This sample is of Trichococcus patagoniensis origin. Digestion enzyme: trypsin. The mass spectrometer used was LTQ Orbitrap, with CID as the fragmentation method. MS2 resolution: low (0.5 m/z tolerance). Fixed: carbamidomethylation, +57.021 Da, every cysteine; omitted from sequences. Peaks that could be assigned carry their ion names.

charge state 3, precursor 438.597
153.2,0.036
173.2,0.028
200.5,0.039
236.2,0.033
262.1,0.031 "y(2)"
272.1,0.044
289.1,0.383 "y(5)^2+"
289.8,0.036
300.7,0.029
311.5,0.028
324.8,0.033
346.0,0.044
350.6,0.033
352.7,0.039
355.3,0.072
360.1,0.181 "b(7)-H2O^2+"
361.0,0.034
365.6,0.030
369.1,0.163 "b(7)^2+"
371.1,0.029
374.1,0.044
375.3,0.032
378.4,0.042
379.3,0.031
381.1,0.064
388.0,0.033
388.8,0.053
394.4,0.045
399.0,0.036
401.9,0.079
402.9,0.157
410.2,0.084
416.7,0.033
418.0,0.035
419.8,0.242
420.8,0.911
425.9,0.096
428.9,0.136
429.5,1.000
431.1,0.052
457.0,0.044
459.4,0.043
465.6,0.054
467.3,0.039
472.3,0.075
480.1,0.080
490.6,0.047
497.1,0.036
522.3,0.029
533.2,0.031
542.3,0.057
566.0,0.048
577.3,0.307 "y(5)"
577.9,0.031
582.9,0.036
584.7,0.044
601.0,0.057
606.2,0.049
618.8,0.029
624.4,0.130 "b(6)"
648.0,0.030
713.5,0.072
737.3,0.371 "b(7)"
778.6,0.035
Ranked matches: {"VRPIASLPFASR": "95%"}
Mods: none; Chemical formula: C60H100N18O15; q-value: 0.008; Taxon: Trichococcus patagoniensis; Residues the ladder does not order: V1-S6, P8-A10, S11-R12